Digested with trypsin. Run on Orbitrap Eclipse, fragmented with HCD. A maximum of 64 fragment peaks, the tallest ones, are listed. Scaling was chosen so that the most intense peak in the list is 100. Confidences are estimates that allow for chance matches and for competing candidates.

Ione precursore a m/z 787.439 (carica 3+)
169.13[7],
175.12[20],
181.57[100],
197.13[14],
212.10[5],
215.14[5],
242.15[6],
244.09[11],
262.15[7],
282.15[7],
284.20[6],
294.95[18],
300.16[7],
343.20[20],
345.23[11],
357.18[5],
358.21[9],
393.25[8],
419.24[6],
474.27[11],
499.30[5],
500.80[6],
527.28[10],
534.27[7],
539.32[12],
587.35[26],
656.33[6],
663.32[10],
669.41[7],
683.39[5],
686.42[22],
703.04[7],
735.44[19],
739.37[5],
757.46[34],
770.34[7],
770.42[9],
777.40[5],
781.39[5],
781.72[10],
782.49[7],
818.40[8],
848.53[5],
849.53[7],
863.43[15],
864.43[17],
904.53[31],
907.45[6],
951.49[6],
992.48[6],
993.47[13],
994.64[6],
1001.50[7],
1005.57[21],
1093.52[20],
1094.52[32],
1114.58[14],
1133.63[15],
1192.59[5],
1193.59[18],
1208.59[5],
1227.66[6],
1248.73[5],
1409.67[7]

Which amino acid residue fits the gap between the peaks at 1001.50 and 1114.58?
The spacing comes out at 113.08. That corresponds to leucine or isoleucine (L/I), residue mass 113.08.

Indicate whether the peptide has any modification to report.
Yes, the peptide is modified: acetylation on K5 and acetylation on K19.

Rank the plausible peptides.
GGEIK(ac)ETPFLLQTFAVLEK(ac)R
Assignment confidence: 0.90

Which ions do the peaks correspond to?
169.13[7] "unknown",
175.12[20] "y1",
181.57[100] "unknown",
197.13[14] "unknown",
212.10[5] "unknown",
215.14[5] "unknown",
242.15[6] "unknown",
244.09[11] "b3",
262.15[7] "unknown",
282.15[7] "int GEI-H2O",
284.20[6] "int AVL",
294.95[18] "unknown",
300.16[7] "int GEI",
343.20[20] "int LQT",
345.23[11] "y2",
357.18[5] "b4",
358.21[9] "int PFL",
393.25[8] "unknown",
419.24[6] "unknown",
474.27[11] "y3",
499.30[5] "unknown",
500.80[6] "unknown",
527.28[10] "b5",
534.27[7] "unknown",
539.32[12] "unknown",
587.35[26] "y4",
656.33[6] "b6",
663.32[10] "unknown",
669.41[7] "unknown",
683.39[5] "unknown",
686.42[22] "y5",
703.04[7] "unknown",
735.44[19] "unknown",
739.37[5] "b7-H2O",
757.46[34] "y6",
770.34[7] "unknown",
770.42[9] "unknown",
777.40[5] "unknown",
781.39[5] "unknown",
781.72[10] "unknown",
782.49[7] "unknown",
818.40[8] "unknown",
848.53[5] "unknown",
849.53[7] "unknown",
863.43[15] "unknown",
864.43[17] "unknown",
904.53[31] "y7",
907.45[6] "unknown",
951.49[6] "unknown",
992.48[6] "unknown",
993.47[13] "unknown",
994.64[6] "unknown",
1001.50[7] "b9",
1005.57[21] "y8",
1093.52[20] "unknown",
1094.52[32] "unknown",
1114.58[14] "b10",
1133.63[15] "y9",
1192.59[5] "unknown",
1193.59[18] "unknown",
1208.59[5] "unknown",
1227.66[6] "b11",
1248.73[5] "unknown",
1409.67[7] "unknown"